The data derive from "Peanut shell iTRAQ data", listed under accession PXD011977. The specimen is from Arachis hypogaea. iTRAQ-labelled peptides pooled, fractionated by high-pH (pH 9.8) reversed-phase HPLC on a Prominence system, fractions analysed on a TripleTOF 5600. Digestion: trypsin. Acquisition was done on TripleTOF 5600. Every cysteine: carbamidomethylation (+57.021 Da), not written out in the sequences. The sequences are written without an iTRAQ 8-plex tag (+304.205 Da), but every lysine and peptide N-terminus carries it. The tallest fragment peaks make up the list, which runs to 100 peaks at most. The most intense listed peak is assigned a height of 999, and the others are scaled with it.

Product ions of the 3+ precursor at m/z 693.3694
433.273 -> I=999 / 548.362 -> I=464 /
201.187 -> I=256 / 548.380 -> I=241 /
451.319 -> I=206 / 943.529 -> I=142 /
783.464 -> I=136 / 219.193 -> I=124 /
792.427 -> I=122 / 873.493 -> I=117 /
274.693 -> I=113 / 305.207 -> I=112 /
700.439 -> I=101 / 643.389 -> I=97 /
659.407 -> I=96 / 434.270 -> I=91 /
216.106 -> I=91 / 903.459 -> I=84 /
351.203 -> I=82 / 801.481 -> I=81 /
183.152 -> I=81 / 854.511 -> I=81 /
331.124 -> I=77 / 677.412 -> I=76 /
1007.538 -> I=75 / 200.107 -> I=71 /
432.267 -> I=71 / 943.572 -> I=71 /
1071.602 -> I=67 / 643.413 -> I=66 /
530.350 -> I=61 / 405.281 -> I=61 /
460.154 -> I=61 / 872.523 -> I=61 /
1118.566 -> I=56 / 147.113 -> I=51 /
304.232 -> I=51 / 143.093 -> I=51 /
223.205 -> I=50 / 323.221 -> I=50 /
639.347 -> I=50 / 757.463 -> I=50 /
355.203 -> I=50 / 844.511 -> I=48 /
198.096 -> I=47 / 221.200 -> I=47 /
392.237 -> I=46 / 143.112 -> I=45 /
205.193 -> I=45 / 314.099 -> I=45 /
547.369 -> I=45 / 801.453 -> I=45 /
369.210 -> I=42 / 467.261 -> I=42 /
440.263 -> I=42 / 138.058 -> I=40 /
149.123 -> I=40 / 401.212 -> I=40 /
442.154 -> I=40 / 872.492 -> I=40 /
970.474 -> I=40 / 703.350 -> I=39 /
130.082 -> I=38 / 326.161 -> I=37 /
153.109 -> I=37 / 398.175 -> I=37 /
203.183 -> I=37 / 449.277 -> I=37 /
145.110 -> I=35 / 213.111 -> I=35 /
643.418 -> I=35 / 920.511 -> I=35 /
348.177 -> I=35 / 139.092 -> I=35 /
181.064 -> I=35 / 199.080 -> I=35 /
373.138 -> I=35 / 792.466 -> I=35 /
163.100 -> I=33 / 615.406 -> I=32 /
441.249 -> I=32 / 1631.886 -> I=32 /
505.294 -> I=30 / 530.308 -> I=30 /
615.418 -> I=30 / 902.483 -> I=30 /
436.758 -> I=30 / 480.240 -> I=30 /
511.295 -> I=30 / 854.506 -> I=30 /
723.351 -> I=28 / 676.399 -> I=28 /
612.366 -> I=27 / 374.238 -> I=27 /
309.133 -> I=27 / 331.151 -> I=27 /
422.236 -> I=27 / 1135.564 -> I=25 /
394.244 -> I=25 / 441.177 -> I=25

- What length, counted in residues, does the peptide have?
  14 residues long.

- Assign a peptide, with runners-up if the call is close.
  QPIGTAAQSQDEPK, 99%

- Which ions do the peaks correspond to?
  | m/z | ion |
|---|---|
| 274.693 | y2++ |
| 331.124 | int SQD |
| 373.138 | int QDE |
| 405.281 | a1 |
| 433.273 | b1 |
| 451.319 | y1 |
| 548.362 | y2 |
| 615.418 | a3 |
| 639.347 | y9++ |
| 643.413 | b3 |
| 659.407 | y3-H2O |
| 677.412 | y3 |
| 700.439 | b4 |
| 783.464 | b5-H2O |
| 792.427 | y4 |
| 801.481 | b5 |
| 854.506 | b6-H2O |
| 872.523 | b6 |
| 902.483 | y5-H2O |
| 903.459 | y5-NH3 |
| 920.511 | y5 |
| 943.572 | b7 |
| 1007.538 | y6 |
| 1071.602 | b8 |
| 1118.566 | y7-NH3 |

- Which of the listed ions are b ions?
  b1, b3, b4, b5, b6, b7 and b8.